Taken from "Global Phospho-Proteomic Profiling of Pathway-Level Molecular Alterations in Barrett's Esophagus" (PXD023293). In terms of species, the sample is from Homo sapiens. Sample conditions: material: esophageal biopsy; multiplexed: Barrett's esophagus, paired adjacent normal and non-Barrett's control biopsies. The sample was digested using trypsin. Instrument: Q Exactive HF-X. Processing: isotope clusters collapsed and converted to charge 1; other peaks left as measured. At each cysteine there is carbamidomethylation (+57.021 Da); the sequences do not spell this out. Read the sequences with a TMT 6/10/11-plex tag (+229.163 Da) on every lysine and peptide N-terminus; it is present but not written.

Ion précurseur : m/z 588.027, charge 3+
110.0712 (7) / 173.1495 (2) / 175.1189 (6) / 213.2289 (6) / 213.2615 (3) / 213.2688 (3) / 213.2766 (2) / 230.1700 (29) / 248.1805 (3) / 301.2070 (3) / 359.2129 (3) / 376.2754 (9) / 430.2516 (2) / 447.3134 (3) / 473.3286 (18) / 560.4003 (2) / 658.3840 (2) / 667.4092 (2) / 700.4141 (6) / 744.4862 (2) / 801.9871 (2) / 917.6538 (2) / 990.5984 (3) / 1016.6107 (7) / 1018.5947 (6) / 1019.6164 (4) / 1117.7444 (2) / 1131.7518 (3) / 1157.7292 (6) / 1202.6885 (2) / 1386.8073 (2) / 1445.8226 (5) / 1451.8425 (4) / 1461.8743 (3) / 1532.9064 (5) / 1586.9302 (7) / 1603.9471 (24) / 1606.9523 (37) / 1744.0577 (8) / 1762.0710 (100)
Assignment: AQSEAEKLAK
Reliability: fairly high, 90%
Not ruled out: none
Chemical formula: C69[13C]12H139N16[15N]3O23 | Monoisotopic mass: 1761.0605 Da | Bonds covered: 7 of 9 | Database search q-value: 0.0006 | Source protein: Moesin (MSN, P26038) | Location: 382-391 | Taxon: Homo sapiens | Measured neutral mass: 1761.059 Da | Residues the ladder does not order: S3-E4, A5-E6
Peak identities: 230.1700 [intact tag], 301.2070 [b1], 376.2754 [y1], 447.3134 [y2], 560.4003 [y3], 658.3840 [b8(2+)], 667.4092 [y8(2+)], 917.6538 [y4], 1117.7444 [y6], 1202.6885 [b7], 1386.8073 [b9], 1461.8743 [y9], 1762.0710 [prec]